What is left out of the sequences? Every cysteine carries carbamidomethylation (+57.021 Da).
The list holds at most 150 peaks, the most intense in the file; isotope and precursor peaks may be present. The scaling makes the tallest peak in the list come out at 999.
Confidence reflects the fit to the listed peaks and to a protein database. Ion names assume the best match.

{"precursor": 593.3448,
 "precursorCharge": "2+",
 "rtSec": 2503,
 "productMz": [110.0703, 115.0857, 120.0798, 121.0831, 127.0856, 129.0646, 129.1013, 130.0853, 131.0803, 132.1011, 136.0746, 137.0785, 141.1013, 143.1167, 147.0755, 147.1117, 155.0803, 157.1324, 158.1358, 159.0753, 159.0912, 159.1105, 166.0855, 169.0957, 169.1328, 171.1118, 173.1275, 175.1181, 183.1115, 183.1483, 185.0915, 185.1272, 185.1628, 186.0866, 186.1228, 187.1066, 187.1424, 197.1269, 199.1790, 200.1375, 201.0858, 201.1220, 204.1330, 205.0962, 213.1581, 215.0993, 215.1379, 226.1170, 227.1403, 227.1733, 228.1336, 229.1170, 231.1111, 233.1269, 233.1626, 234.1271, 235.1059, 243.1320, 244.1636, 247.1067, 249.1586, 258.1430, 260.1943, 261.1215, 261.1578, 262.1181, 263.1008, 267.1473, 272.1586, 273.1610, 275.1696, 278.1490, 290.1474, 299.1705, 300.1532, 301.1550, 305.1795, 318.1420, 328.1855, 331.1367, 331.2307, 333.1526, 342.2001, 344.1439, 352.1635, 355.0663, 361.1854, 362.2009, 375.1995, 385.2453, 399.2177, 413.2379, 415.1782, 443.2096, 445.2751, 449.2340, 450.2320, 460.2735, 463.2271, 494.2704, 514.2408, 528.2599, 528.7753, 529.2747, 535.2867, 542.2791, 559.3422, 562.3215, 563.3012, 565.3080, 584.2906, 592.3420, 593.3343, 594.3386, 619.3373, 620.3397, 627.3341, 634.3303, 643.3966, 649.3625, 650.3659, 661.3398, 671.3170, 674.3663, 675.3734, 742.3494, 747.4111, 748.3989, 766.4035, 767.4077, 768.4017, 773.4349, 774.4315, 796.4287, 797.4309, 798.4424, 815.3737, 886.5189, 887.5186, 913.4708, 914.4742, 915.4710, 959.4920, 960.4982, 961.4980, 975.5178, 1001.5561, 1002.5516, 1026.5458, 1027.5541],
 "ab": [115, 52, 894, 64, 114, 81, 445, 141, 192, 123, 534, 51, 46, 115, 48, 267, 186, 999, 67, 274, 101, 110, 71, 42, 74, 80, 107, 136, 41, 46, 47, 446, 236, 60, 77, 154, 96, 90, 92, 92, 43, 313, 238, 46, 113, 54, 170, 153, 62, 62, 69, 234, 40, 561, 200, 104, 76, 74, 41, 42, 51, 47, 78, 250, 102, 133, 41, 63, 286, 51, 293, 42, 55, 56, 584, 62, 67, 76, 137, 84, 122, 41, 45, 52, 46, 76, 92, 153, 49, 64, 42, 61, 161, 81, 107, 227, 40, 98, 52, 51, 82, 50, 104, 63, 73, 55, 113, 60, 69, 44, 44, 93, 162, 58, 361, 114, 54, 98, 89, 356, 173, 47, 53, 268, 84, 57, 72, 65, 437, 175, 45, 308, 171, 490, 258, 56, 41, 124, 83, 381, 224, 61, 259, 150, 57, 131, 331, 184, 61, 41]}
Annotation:
147.11,y1
260.19,y2
331.23,y3
460.27,y4
559.34,y5
674.37,y6
773.43,y7
886.52,y8
185.13,b2
300.15,b3
413.24,b4
627.33,b6
129.10,y1-H2O
130.09,y1-NH3
157.13,a2
272.16,a3
593.33,parent(2+)
328.19,int(DLV)
342.20,int(LDL)
344.14,int(DVE)
415.18,int(DVEA)
443.21,int(DLVD)
158.14,a2 13C
273.16,a3 13C
301.16,b3 13C
675.37,y6 13C
774.43,y7 13C
887.52,y8 13C
Suggested sequence: ALDLVDVEAIK
ID confidence: fairly confident
Modified residues: none | Backbone bonds with an ion: 9 of 10 | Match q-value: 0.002 | Neutral mass: 1184.675 Da | Termini: one end was not made by the enzyme

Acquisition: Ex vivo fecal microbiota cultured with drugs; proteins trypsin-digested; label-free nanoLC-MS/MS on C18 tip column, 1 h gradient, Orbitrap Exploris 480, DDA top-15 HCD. Sample conditions: organism: human gut metagenome; material: feces (ex vivo cultured gut microbiota). Peptides were generated by digestion with trypsin. Tandem mass spectra were obtained on Orbitrap Exploris 480 by means of HCD fragmentation.